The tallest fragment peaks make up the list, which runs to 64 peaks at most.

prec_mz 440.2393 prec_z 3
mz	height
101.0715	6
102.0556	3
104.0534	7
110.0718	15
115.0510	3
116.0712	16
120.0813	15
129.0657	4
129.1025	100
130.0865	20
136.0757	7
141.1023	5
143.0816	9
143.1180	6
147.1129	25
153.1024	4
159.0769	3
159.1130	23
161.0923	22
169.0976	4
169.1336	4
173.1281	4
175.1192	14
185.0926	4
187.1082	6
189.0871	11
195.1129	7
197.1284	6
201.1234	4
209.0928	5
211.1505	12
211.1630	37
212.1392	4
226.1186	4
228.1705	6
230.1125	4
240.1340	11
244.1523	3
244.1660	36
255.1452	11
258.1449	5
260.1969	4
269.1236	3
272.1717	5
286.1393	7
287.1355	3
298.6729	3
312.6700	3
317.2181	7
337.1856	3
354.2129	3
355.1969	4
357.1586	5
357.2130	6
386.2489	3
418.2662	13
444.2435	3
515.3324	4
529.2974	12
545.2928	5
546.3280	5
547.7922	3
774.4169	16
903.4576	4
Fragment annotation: {"y1": 147.1129, "y2": 260.1969, "y3": 317.2181, "y3(2+)": 159.1130, "y4": 418.2662, "y5": 546.3280, "y7": 774.4169, "y8": 903.4576, "b2": 189.0871, "b5": 545.2928, "y1-18": 129.1025, "y1-17": 130.0865, "y4-17(2+)": 201.1234, "y5-17": 529.2974, "b6-18(2+)": 312.6700, "a2": 161.0923, "int QTG-18": 269.1236, "int QTG": 287.1355, "int KEP-18": 337.1856, "int KEP": 355.1969, "int PMQ": 357.1586, "int VKE": 357.2130, "int SVKE": 444.2435, "imm Q": 101.0715, "imm E": 102.0556, "imm M": 104.0534}
Likeliest peptide: TSVKEPMQTGIK
How sure: 99%
PTMs: none | Molecular formula: C56H99N15O19S | Theoretical neutral mass: 1317.6962 Da | Mass error: -0.1 ppm | Bond coverage: 8 of 11 | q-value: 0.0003 | Precursor neutral mass: 1317.696 Da

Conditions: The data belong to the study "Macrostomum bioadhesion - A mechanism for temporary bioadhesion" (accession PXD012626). Organism: Macrostomum lignano. Sample conditions: strain: DV1. For digestion, trypsin was used. The mass spectrometer used was Q Exactive, with HCD as the fragmentation method.